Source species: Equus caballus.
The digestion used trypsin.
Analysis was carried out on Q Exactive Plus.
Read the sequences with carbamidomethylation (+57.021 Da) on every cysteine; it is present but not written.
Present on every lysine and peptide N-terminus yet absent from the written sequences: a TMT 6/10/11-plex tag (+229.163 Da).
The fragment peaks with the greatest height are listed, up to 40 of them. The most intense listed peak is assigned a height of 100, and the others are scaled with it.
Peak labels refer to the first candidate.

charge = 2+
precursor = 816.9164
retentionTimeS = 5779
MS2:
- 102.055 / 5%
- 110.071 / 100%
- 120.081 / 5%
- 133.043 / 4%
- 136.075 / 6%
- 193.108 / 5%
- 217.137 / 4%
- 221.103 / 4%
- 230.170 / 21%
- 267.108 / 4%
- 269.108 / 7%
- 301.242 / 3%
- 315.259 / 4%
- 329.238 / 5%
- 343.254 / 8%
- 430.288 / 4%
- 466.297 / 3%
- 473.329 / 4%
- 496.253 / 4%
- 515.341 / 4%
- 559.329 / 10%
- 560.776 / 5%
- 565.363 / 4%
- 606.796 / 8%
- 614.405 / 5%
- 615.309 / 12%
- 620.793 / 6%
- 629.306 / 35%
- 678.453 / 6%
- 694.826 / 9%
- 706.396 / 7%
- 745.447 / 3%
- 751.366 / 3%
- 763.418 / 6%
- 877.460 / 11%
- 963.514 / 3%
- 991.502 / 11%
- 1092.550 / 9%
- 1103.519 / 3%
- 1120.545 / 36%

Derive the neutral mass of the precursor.
1631.818 Da, calculated as (m/z − 1.00728) × 2.

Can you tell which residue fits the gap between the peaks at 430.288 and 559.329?
With a residue mass of 129.043, glutamate (E) matches the gap of 129.041.

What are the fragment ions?
- 343.254: b1 +I
- 430.288: b2 +S
- 559.329: b3 +E
- 706.396: b4 +F
- 763.418: b5 +G
- 877.460: b6 +N
- 991.502: b7 +N
- 1120.545: b8 +E
- 629.306: b9++ +H
- 694.826: b10++ +M
- 751.366: b11++ +I
- 1103.519: b8-NH3
- 620.793: b9-NH3++
- 315.259: a1
- 963.514: a7
- 1092.550: a8
- 267.108: internal-EH
- 269.108: internal-HM
- 102.055: imm E
- 110.071: imm H
- 120.081: imm F
- 230.170: intact tag

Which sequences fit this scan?
1. ISEFGNNEHMIL (very high)

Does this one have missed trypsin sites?
Zero.